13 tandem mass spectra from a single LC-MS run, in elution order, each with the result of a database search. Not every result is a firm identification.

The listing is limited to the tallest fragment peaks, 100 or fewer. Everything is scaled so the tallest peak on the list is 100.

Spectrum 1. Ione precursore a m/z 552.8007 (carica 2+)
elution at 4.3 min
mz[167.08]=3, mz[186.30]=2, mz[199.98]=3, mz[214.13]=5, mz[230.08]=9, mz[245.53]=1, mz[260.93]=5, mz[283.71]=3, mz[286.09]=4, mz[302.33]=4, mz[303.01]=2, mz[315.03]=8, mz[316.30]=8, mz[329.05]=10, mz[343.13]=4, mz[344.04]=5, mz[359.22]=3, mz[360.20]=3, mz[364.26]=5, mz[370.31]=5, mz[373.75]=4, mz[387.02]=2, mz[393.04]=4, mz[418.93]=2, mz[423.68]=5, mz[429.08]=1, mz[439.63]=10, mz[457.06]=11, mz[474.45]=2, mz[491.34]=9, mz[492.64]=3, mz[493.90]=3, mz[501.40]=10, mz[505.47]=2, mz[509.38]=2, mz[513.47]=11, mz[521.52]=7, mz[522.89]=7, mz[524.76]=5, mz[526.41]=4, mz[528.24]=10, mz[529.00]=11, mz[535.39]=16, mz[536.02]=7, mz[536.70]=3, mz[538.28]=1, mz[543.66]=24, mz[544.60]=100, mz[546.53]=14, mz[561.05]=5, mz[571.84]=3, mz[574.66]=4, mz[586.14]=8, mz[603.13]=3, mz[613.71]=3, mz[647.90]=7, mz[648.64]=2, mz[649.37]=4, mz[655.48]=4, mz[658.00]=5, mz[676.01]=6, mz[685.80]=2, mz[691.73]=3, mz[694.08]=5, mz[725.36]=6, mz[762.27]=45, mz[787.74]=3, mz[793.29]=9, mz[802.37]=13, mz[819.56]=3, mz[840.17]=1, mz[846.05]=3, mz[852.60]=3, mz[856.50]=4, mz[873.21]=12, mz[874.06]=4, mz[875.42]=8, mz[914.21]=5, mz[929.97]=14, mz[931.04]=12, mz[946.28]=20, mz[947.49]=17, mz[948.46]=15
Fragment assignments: 303.01: y3 +AGR; 762.27: y8; 457.06: b2 +(tmt)-LN; 802.37: b6; 873.21: b7 +A; 214.13: y2-H2O; 286.09: y3-NH3; 543.66: parent-H2O++; 874.06: b7 M+1
ID: (tmt)-LNSNSGAGR (confidence 65%) or other (confidence 35%)
Observed mass: 1103.587 Da

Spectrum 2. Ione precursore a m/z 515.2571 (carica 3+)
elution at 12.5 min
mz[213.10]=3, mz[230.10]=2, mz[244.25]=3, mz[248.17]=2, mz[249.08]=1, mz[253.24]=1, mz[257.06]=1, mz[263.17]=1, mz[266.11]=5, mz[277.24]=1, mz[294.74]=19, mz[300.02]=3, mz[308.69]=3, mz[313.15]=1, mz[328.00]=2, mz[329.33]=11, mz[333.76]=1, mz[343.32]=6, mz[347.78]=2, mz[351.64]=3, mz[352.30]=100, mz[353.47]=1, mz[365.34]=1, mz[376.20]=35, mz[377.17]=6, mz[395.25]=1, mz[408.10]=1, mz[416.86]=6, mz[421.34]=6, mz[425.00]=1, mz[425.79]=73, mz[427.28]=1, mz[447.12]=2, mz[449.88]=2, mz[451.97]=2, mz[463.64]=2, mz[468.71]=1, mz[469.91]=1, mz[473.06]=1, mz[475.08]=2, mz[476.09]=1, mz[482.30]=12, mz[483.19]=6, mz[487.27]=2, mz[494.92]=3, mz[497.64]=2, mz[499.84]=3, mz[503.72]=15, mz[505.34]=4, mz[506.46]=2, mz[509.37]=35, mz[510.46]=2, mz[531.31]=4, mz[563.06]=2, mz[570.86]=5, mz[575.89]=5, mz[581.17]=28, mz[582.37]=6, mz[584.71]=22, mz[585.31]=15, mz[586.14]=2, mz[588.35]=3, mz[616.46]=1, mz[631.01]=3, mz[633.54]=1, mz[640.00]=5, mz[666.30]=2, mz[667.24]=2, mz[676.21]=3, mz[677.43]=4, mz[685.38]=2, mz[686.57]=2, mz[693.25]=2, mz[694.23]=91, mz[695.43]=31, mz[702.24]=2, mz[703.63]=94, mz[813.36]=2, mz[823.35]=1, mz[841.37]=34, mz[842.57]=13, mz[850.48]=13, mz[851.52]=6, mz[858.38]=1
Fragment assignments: 588.35: y5; 294.74: y5++; 703.63: y6 +D; 352.30: y6++; 850.48: y7 +M(ox); 425.79: y7++; 584.71: y9++ +WM; 694.23: b3 +(tmt)-FWM; 841.37: b4 +M(ox); 570.86: b7++ +DIA; 482.30: y8-H2O++; 666.30: a3; 509.37: parent-H2O+++; 851.52: y7 M+1
ID: (tmt)-FWMM(ox)DIATQR (confidence 50%) or other (confidence 50%)
Observed mass: 1542.749 Da

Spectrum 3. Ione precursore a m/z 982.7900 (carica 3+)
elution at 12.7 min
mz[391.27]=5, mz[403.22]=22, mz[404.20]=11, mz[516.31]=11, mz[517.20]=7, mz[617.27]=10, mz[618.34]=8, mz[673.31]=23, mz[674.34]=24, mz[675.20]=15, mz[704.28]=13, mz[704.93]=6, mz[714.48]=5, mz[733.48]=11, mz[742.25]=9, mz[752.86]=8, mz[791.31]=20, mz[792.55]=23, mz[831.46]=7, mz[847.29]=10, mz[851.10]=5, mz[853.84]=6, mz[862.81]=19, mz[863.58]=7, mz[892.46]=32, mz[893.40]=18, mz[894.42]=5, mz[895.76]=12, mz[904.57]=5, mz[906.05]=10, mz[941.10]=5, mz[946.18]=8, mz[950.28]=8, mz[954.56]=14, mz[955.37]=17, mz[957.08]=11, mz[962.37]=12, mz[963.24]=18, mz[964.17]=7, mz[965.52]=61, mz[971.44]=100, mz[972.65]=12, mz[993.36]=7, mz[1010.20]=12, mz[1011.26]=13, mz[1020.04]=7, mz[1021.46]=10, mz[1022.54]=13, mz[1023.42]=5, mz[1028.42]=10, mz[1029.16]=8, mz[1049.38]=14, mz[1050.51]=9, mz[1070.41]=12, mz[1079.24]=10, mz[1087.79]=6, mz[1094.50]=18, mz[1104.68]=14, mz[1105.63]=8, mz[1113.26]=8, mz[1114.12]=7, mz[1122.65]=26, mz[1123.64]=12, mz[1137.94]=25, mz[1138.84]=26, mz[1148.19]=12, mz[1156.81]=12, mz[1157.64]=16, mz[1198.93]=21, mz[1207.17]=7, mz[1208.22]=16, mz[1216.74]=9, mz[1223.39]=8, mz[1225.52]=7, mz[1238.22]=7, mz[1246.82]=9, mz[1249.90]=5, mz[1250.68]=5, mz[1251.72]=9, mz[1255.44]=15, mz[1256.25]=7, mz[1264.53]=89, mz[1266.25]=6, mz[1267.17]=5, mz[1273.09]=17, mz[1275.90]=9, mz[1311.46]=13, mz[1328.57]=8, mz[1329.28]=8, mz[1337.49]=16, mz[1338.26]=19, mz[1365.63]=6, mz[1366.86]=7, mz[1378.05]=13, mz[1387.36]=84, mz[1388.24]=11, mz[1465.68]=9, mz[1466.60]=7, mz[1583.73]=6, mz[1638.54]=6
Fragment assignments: none
ID: none found
Observed mass: 2945.348 Da

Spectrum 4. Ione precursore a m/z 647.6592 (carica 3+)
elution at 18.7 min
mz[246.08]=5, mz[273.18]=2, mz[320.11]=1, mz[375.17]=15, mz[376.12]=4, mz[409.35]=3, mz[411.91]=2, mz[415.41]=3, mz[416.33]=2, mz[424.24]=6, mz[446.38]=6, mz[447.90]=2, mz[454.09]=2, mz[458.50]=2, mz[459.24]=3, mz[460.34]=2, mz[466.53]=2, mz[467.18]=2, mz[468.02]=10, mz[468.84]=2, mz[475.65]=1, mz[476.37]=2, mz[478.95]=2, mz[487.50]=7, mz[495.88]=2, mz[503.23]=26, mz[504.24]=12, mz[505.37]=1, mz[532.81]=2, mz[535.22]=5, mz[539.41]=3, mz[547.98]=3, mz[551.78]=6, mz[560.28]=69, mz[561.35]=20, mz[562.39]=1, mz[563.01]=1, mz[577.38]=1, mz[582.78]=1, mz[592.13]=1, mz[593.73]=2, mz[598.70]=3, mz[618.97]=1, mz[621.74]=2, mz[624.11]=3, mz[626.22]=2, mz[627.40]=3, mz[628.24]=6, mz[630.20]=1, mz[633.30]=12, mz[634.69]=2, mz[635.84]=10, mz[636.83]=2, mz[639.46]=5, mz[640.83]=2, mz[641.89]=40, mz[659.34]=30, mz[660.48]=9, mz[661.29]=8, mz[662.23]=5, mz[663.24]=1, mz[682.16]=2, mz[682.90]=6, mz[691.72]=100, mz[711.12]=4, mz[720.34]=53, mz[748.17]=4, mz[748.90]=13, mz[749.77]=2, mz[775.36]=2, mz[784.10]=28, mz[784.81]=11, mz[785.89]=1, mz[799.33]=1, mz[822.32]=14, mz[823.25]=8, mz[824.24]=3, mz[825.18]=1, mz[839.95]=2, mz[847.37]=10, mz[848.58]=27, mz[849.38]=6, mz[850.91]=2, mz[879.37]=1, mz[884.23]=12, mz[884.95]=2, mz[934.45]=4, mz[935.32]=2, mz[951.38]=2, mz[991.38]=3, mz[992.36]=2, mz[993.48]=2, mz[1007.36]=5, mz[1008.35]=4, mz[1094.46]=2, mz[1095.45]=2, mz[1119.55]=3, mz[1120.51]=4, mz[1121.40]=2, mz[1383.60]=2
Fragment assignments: none
ID: unassigned
Observed mass: 1939.956 Da

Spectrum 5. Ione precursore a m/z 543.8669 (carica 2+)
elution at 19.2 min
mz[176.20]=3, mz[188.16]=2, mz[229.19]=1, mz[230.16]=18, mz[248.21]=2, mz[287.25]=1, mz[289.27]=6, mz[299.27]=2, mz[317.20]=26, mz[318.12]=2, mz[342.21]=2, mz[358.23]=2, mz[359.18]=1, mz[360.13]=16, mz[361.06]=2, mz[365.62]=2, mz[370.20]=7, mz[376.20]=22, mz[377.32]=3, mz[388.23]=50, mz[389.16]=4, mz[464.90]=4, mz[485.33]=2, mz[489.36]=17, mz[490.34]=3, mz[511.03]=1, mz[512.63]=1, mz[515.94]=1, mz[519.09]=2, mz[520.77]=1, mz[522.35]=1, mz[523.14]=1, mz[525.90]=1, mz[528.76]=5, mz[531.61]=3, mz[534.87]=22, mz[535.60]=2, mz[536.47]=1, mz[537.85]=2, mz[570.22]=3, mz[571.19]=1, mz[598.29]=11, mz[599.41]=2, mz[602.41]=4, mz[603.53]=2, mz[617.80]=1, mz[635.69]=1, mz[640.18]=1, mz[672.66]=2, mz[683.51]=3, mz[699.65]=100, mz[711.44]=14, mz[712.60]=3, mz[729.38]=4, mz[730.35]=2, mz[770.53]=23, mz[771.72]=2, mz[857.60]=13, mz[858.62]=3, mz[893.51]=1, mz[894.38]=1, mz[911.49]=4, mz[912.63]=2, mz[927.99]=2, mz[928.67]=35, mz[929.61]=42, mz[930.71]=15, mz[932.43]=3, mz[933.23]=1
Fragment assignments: none
ID: no confident match
Observed mass: 1085.719 Da

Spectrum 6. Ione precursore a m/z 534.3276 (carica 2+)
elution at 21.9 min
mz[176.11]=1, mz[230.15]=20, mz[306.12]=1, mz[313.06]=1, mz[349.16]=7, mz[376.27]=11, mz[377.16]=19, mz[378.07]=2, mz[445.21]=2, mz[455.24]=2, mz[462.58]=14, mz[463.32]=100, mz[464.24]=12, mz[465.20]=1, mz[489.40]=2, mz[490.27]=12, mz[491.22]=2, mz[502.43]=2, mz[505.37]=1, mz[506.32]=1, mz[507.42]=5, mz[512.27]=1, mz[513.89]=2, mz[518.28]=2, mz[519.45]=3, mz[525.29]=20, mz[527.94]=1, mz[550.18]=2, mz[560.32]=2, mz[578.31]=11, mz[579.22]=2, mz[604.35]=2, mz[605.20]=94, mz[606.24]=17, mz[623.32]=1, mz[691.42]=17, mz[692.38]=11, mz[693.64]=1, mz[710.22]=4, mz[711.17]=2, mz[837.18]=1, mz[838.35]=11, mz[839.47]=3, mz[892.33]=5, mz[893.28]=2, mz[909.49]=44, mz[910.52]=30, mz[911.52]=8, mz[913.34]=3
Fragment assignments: none
ID: not identified
Observed mass: 1066.641 Da

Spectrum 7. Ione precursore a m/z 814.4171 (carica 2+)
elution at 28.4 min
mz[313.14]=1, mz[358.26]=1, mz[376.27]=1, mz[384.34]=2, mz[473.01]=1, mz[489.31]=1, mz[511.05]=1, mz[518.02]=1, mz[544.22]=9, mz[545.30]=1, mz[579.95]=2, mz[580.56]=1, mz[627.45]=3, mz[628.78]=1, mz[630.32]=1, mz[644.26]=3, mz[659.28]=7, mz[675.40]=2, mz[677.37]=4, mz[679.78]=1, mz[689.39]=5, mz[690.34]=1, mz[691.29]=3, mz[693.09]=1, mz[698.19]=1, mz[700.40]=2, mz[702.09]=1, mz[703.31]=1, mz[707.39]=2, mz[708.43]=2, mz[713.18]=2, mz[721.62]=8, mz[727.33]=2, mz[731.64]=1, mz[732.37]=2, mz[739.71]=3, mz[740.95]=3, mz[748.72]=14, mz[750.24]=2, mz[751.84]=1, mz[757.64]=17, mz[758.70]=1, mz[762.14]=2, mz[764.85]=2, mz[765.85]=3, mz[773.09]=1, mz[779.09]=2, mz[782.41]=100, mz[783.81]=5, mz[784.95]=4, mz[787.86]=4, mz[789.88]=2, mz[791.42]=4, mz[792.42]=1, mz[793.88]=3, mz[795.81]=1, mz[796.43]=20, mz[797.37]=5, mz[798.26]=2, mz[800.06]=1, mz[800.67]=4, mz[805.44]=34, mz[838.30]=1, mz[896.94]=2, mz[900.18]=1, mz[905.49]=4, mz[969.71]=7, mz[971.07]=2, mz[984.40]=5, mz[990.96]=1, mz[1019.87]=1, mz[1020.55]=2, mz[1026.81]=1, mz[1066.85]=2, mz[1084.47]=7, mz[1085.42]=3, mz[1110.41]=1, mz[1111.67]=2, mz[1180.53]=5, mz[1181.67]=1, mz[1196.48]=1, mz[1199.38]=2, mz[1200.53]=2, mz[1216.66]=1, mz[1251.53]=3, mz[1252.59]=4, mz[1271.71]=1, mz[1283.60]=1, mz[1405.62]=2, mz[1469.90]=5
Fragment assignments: none
ID: none found
Observed mass: 1626.820 Da

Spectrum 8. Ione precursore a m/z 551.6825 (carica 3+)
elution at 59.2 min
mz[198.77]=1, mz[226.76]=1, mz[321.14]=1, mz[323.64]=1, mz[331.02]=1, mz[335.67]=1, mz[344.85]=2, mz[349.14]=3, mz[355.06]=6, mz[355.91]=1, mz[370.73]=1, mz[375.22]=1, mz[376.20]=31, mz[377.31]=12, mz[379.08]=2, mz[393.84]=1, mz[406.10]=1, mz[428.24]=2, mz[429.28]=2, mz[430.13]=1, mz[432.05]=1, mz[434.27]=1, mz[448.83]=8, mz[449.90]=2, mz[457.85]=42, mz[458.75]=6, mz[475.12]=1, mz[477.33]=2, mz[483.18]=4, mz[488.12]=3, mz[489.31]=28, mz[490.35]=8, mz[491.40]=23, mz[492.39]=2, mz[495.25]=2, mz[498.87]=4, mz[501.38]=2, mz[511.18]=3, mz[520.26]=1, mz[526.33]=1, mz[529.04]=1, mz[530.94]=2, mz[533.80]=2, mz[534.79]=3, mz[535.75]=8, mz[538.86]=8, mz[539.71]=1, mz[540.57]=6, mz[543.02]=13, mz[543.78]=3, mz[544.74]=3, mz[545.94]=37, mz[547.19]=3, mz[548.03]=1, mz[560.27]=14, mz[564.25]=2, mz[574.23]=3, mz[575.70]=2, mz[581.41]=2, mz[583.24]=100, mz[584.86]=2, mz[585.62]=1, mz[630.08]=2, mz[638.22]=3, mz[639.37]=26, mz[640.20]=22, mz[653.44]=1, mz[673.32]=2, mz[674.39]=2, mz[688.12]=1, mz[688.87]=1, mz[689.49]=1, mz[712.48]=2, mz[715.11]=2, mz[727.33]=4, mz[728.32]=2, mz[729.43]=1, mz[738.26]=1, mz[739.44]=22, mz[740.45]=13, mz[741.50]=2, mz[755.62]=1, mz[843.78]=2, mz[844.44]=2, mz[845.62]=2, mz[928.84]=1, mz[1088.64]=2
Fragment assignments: 376.20: y1 +K(tmt); 489.31: y2 +L; 560.27: y3 +A; 457.85: y6++ +PEQ; 428.24: b2 +(tmt)-VV; 638.22: b4 +PL; 739.44: b5 +T; 483.18: b7++ +PE; 583.24: b9++ +QA; 639.37: b10++ +L; 545.94: parent-H2O+++; 490.35: y2 M+1; 740.45: b5 M+1
ID: (tmt)-VVPLTPEQALK(tmt) (confidence 85%) or other (confidence 15%)
Formula: C71[13C]8H135N15[15N]2O20
Calculated monoisotopic mass: 1652.0278 Da
Mass error: -1.3 ppm
Backbone bonds with an ion: 7 of 10
Observed mass: 1652.026 Da
Order not fixed by the main ion series: V1-V2, P3-L4, P6-E7

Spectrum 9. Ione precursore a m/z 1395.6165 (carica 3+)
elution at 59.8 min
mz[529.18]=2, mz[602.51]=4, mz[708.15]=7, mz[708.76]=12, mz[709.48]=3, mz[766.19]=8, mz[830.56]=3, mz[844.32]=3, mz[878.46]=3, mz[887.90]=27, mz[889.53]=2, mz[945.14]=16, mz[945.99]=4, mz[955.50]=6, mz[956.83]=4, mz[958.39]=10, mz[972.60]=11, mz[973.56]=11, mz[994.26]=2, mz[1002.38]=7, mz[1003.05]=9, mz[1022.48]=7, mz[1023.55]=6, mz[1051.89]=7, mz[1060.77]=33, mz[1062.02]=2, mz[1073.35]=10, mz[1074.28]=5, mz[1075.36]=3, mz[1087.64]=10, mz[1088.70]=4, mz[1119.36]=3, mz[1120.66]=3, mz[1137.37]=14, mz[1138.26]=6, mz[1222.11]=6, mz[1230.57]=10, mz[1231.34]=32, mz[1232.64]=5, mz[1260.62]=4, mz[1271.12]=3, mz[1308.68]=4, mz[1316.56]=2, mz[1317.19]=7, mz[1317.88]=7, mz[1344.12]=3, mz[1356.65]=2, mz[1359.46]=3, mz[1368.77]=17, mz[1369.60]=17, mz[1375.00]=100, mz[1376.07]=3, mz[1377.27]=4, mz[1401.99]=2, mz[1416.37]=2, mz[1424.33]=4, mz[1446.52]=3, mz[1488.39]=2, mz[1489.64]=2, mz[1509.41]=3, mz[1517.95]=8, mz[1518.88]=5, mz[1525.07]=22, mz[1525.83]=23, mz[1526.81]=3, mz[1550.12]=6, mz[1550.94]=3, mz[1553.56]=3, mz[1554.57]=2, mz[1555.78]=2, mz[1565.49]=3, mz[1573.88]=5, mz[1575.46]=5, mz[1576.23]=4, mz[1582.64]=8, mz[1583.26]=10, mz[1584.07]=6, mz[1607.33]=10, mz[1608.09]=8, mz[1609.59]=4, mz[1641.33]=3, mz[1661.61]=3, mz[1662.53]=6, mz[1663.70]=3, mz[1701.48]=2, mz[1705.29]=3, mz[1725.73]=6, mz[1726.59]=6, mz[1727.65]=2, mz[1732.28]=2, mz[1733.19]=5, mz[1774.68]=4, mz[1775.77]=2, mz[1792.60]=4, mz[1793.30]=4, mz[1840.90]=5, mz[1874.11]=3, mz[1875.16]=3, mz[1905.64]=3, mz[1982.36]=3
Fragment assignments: 602.51: y3 +LIK(tmt); 972.60: y6 +QLE; 1087.64: y7 +D; 708.76: y10++ +RGD; 887.90: y13++ +NED; 945.14: y14++ +D; 1230.57: y19++; 1316.56: y21++ +GD; 1525.07: y25++; 1732.28: y30++; 1022.48: b8; 1137.37: b9 +D; 1553.56: b13; 1725.73: b15 +GD; 1607.33: b28++; 1582.64: y26++ or a14; 1088.70: y7 M+1; 1138.26: b9 M+1; 1554.57: b13 M+1; 1726.59: b15 M+1
ID: (tmt)-M(ox)ESEGGADDSAEEGDLLDDDDNEDRGDDQLELIK(tmt) (confidence 99%)
Formula: C162[13C]8H268N42[15N]2O76S
Calculated monoisotopic mass: 4183.8389 Da
Mass error: -2.7 ppm
Backbone bonds with an ion: 11 of 33
Observed mass: 4183.828 Da
Order not fixed by the main ion series: M1-E4, G5-D8, S10-E13, G14-D15, L16-D20, N22-D24, R25-D27, Q29-E31, L32-K34

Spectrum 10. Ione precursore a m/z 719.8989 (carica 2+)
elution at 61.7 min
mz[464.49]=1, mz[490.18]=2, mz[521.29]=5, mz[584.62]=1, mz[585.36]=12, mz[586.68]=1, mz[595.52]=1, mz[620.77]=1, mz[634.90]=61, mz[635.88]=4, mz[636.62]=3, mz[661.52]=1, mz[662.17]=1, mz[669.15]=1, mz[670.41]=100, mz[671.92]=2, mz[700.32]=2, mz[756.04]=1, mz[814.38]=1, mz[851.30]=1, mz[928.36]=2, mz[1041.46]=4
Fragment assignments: none
ID: no reliable match
Observed mass: 1437.783 Da

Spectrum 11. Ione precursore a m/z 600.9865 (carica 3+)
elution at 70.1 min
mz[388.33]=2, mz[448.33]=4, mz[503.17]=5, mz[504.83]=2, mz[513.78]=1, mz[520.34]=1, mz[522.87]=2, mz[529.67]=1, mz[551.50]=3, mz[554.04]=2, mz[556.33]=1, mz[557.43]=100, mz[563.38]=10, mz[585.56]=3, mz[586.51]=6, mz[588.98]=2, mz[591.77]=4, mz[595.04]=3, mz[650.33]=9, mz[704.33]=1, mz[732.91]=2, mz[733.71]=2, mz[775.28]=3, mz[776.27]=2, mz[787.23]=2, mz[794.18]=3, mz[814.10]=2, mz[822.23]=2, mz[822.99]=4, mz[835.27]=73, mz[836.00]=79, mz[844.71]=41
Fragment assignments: none
ID: no peptide assigned
Observed mass: 1799.938 Da

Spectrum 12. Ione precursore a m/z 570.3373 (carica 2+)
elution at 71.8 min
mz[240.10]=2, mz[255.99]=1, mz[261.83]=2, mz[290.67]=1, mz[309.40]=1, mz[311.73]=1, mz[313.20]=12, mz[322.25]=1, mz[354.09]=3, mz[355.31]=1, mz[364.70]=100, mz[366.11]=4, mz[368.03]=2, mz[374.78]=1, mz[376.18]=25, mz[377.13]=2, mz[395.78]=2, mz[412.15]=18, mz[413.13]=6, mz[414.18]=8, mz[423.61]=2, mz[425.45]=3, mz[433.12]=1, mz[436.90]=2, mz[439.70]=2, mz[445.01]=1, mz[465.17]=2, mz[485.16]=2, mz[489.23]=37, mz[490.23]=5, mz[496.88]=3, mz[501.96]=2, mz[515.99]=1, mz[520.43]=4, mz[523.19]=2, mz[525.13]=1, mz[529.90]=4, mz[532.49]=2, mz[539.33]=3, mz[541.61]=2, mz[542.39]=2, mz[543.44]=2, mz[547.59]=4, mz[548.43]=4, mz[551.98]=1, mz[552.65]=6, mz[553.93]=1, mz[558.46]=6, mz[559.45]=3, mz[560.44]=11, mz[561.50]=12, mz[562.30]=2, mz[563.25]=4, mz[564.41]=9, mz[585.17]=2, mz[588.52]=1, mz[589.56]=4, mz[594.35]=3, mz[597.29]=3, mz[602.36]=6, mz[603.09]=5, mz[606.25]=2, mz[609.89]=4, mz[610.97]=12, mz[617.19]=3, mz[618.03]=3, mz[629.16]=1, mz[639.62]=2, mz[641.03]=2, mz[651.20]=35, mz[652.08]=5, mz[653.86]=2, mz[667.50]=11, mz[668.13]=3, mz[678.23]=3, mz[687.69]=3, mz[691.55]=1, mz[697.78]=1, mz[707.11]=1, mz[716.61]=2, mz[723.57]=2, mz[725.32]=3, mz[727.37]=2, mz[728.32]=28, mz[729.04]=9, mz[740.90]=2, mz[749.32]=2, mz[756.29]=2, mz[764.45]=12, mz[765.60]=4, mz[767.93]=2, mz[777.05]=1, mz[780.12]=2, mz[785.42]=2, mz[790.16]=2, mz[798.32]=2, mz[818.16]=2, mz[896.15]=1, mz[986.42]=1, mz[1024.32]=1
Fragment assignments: none
ID: no reliable match
Observed mass: 1138.660 Da

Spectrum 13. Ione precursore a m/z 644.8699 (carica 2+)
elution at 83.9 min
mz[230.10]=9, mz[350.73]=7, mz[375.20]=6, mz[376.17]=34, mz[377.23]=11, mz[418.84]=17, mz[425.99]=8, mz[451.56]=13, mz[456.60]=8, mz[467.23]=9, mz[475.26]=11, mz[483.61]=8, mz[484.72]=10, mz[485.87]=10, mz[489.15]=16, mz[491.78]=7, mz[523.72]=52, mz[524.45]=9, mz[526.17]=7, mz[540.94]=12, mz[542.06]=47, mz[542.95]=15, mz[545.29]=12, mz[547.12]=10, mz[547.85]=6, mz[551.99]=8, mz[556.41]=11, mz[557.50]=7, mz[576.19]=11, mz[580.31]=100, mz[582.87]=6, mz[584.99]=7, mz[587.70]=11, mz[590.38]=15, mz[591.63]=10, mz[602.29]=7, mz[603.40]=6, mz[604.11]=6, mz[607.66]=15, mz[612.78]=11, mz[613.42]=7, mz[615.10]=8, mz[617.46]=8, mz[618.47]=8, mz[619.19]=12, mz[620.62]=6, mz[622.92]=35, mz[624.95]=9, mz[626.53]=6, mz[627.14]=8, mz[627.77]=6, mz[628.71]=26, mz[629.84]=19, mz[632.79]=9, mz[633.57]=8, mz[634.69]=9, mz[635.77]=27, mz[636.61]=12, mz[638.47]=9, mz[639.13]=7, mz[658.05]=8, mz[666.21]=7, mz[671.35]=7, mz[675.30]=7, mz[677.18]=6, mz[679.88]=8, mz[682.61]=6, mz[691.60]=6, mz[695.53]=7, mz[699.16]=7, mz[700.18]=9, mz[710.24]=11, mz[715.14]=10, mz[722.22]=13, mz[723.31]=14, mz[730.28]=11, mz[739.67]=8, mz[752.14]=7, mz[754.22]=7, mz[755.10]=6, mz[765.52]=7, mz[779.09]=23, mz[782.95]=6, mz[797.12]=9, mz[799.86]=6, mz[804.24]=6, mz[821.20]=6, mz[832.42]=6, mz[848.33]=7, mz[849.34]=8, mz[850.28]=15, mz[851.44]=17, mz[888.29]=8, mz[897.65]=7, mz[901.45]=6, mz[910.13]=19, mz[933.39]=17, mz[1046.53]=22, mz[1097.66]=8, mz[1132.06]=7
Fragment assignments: none
ID: no reliable match
Observed mass: 1287.725 Da

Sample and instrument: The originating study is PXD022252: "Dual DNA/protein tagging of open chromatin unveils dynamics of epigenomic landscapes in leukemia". Derived from Homo sapiens. Biotin-labelled nuclear lysates enriched on streptavidin beads, on-bead LysC/trypsin digestion, TMT labelling, pooling, basic reversed-phase fractionation into 24 fractions; nanoLC on Accucore C18, Orbitrap Fusion with SPS-MS3 TMT quantification. The sample: material: nuclear lysate; extract: streptavidin enrichment of biotin-tagged chromatin proteins. The proteins underwent trypsin digestion. Instrument: LTQ Orbitrap (fragmentation by CID). The fragment scans are low resolution (about ±0.5 m/z).